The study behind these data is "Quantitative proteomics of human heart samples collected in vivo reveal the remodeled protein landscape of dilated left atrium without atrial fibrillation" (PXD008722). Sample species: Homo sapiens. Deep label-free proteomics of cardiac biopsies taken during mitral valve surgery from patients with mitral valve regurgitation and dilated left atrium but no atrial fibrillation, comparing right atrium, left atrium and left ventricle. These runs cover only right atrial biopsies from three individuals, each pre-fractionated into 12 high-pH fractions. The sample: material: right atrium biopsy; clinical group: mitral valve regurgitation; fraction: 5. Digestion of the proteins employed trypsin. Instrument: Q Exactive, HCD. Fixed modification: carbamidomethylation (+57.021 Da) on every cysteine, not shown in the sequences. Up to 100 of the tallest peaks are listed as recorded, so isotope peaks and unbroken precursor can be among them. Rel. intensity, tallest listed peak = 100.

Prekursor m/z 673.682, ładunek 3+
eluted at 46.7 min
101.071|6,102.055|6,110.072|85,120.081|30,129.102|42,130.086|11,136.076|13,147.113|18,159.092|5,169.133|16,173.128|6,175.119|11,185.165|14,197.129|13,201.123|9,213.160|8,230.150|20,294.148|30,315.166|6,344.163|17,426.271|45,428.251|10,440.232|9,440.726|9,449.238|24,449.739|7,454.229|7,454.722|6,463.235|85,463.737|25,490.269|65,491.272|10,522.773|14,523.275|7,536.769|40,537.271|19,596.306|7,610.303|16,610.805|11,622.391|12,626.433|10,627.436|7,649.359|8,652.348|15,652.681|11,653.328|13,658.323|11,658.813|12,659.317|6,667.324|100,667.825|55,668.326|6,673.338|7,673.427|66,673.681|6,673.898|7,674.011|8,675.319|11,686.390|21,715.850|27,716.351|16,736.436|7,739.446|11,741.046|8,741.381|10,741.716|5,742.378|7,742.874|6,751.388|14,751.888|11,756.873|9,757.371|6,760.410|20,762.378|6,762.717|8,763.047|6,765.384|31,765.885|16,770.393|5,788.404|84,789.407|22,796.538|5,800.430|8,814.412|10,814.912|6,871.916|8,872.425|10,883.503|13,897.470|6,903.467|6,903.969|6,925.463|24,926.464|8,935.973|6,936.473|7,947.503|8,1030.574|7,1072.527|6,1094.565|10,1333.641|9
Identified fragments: 147.113 = y1, 294.148 = y2, 490.269 = y4, 686.390 = y6, 800.430 = y7, 947.503 = y8, 1094.565 = y9, 675.319 = b6, 788.404 = b7, 925.463 = b8, 463.235 = b8^2, 1072.527 = b9, 536.769 = b9^2, 610.303 = b10^2, 1333.641 = b11, 667.324 = b11^2, 715.850 = b12^2, 765.384 = b13^2, 129.102 = y1-H2O, 130.086 = y1-NH3, 230.150 = y2-CH4SO, 426.271 = y4-CH4SO, 622.391 = y6-CH4SO, 736.436 = y7-CH4SO, 883.503 = y8-CH4SO, 1030.574 = y9-CH4SO, 770.393 = b7-H2O, 454.229 = b8-H2O^2, 454.722 = b8-NH3^2, 658.323 = b11-H2O^2, 658.813 = b11-NH3^2, 756.873 = b13-NH3^2, 101.071 = a1, 760.410 = a7, 897.470 = a8, 652.348 = precursor-CH4SO^3, 673.681 = precursor^3, 169.133 = internal-PV-CO, 197.129 = internal-PV, 344.163 = internal-PVM[+15.9949], 110.072 = H immonium, 120.081 = F immonium, 463.737 = b8^2 isotope, 491.272 = y4 isotope, 537.271 = b9^2 isotope, 610.805 = b10^2 isotope, 652.681 = precursor-CH4SO^3 isotope, 659.317 = b11-NH3^2 isotope, 667.825 = b11^2 isotope, 668.326 = b11^2 2nd isotope, 674.011 = precursor^3 isotope, 716.351 = b12^2 isotope, 757.371 = b13-NH3^2 isotope, 765.885 = b13^2 isotope, 789.407 = b7 isotope, 926.464 = b8 isotope
Match: QDRFAGLHFFNPVPVM[+15.9949]K
Conf.: almost certain
Next best: none found
Calculated monoisotopic mass: 2018.0196 Da | Bonds covered: 10 of 16 | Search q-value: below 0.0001 | Protein's organism: Homo sapiens | Order not shown by the fragments: Q1-G6, P14-V15